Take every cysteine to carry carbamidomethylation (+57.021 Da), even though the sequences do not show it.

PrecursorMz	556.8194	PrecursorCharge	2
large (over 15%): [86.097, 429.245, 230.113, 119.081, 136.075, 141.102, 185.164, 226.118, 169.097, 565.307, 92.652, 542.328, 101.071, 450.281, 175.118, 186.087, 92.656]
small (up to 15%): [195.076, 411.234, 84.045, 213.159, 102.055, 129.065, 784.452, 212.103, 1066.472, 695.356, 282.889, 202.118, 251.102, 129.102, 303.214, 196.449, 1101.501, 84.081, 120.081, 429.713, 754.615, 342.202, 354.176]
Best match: TQVEILPQGK (confidence 90%)
Mass error: +0.5 ppm; Protein's organism: Sparus aurata; Measured neutral mass: 1111.624 Da
Labelled peaks: 429.245 [y4]; 542.328 [y5 +L]; 784.452 [y7 +EI]; 230.113 [b2 +TQ]; 129.102 [y1-H2O]; 411.234 [y4-H2O]; 212.103 [b2-H2O]; 202.118 [a2]; 342.202 [internal VEI]; 84.045 [immonium E-H2O]; 84.081 [immonium K-NH3]; 86.097 [immonium L/I]; 101.071 [immonium Q]; 102.055 [immonium E]

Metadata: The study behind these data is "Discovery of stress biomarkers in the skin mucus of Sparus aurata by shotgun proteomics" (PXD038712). The sample comes from Sparus aurata. Proteins were proteolysed with trypsin. Tandem mass spectra were obtained on Q Exactive.